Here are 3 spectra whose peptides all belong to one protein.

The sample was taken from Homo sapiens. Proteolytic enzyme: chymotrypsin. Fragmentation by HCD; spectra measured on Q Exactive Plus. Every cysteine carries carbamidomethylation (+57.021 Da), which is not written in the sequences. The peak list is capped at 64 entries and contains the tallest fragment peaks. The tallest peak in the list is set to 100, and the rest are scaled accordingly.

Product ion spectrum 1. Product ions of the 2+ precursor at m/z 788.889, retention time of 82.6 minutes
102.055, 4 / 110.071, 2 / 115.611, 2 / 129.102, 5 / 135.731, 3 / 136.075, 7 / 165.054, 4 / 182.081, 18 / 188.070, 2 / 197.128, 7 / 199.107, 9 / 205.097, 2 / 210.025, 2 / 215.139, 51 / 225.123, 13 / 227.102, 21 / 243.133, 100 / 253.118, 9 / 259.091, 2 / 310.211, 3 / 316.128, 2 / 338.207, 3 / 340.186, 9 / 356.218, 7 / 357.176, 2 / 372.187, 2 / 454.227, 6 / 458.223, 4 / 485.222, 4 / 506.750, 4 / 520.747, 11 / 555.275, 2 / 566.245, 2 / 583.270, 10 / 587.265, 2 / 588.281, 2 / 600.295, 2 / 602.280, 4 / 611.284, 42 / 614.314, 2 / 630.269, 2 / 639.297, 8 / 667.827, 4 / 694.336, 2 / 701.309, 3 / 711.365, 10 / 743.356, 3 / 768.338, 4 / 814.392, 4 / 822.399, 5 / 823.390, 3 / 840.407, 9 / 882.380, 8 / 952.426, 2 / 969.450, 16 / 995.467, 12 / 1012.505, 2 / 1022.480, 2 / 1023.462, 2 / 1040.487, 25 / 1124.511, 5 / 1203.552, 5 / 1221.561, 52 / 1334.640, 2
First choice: ELIPELNEKEEAY
Confidence: near certain
Annotation: b2+ (243.133), y10+ (1221.561), a2+ (215.139), y10++ (611.284), PE internal (227.102), y1+ (182.081), b2-H2O+ (225.123), y8+ (995.467), PELNEK internal (711.365), PELNE internal (583.270), PE-CO internal (199.107), y2+ (253.118), IPE internal (340.186), y7+ (882.380), y5+ (639.297), b3+ (356.218), imm Y (136.075), PELN internal (454.227), y9+ (1124.511), y10-H2O+ (1203.552), y11++ (667.827), y10-H2O++ (602.280), y6+ (768.338), KEEA internal (458.223), a1+ (102.055), b3-H2O+ (338.207), EE internal (259.091), ELN internal (357.176), NEK internal (372.187), y11+ (1334.640)

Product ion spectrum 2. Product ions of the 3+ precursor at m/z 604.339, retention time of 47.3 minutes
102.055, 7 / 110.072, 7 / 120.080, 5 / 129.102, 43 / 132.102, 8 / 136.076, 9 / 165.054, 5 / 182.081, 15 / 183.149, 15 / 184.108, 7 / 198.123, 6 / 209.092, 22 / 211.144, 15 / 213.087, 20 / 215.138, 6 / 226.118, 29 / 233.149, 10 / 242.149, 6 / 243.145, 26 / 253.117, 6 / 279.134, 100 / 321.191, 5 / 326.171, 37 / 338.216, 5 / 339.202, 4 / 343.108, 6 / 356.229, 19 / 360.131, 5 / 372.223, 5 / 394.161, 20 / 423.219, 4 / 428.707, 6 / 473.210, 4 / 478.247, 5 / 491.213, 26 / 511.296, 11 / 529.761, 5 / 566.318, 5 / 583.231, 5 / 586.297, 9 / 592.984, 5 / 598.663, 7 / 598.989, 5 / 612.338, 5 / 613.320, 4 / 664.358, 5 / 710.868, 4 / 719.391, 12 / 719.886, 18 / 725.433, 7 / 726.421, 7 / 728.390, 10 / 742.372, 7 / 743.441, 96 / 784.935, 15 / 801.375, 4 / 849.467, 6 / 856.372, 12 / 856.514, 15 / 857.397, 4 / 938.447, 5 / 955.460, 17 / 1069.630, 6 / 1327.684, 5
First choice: NKIQEENVIPREKTL
Confidence: near certain
Annotation: y6+ (743.441), b2-NH3+ (226.118), b2+ (243.145), b3+ (356.229), y12-NH3++ (719.886), y7+ (856.514), y13++ (784.935), IP-CO internal (183.149), IP internal (211.144), y12-H2O++ (719.391), PREK internal (511.296), y12++ (728.390), y2+ (233.149), y1+ (132.102), y6-H2O+ (725.433), parent-NH3+++ (598.663), b6+ (742.372), y6-NH3+ (726.421), imm E (102.055), IQ internal (242.149), b7++ (428.707), y9+ (1069.630), y2-H2O+ (215.138), b8++ (478.247), b3-H2O+ (338.216), y11++ (664.358), b8-NH3+ (938.447), y6++ (372.223), b5+ (613.320), b3-NH3+ (339.202)

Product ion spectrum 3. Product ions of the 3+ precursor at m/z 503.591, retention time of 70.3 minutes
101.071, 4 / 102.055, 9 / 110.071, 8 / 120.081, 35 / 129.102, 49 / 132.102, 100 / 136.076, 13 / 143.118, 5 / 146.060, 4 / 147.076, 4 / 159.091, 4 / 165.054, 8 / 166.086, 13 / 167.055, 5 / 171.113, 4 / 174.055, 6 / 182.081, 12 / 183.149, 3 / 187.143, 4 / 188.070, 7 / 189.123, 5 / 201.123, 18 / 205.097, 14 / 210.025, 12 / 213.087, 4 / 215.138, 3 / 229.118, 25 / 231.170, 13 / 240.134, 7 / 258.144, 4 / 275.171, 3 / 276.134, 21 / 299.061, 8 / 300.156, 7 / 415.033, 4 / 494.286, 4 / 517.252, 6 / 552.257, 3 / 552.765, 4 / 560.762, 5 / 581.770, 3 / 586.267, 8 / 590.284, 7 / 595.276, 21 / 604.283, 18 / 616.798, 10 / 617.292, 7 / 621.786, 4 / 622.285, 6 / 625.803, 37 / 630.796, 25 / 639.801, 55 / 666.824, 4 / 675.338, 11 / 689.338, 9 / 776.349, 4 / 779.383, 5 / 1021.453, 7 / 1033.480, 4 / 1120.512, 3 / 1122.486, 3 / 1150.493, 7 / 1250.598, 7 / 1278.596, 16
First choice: KEEFDRLDSSAVL
Confidence: near certain
Annotation: y1+ (132.102), b11++ (639.801), imm F (120.081), LD internal (229.118), b11-H2O++ (630.796), b10-H2O++ (595.276), b10++ (604.283), LD-CO internal (201.123), b11+ (1278.596), y2+ (231.170), b12++ (689.338), imm E (102.055), b2-H2O+ (240.134), a11+ (1250.598), b8++ (517.252), b9++ (560.762), AV-CO internal (143.118), AV internal (171.113), b2+ (258.144), b9-NH3++ (552.257)

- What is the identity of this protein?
  Leucine-rich PPR motif-containing protein, mitochondrial (LRPPRC, P42704).

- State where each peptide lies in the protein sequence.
  KEEFDRLDSSAVL (734-746), NKIQEENVIPREKTL (979-993), ELIPELNEKEEAY (1309-1321).

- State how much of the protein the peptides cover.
  The peptides cover 41 of the 1394 residues, i.e. 3%.